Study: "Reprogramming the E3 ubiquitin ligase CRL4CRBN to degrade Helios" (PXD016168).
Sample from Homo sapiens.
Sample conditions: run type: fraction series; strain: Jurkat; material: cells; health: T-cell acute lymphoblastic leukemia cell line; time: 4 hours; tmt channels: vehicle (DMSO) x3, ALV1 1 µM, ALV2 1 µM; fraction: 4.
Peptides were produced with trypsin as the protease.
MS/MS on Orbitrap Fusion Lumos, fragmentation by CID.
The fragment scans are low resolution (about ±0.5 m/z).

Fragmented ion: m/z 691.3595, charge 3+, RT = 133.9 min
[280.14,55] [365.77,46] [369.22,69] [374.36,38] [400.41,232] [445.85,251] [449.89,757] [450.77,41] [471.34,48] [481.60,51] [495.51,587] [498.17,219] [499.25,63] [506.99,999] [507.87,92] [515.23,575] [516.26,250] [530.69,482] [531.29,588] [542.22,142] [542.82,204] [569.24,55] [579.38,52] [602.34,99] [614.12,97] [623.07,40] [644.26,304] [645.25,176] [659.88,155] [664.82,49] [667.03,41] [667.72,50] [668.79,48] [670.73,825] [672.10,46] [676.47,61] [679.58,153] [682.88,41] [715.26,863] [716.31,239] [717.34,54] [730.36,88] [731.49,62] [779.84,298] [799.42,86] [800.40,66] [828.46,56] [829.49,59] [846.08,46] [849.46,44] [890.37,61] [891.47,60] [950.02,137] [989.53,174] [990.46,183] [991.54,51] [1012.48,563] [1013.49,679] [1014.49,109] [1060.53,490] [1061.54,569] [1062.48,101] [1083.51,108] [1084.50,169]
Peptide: (tmt)-VAAMQC(cam)VAPSIAEPGWR
Confidence: secure
Modified residues: a TMT 6/10/11-plex tag on the N-terminus and carbamidomethylation on C6
Formula: C88[13C]4H147N24[15N]O25S2
Mass error: +1.0 ppm
Matched intensity: 46%
Bonds covered: 10 of 16
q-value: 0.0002
Protein: Trafficking protein particle complex subunit 9 (TRAPPC9, Q96Q05)
Residues the ladder does not order: V1-A3, S10-I11, P14-R17
Peak identities:
506.99,y9^2
715.26,y6
515.23,y4
1012.48,y9
1060.53,b8
530.69,b8^2
644.26,y5
779.84,b13^2
445.85,b6^2
516.26,y4 13C
716.31,y6 13C
989.53,b7
679.58,b11^2
542.22,y10^2
1083.51,y10
602.34,b4
730.36,b5
890.37,b6
579.38,b9^2
471.34,b3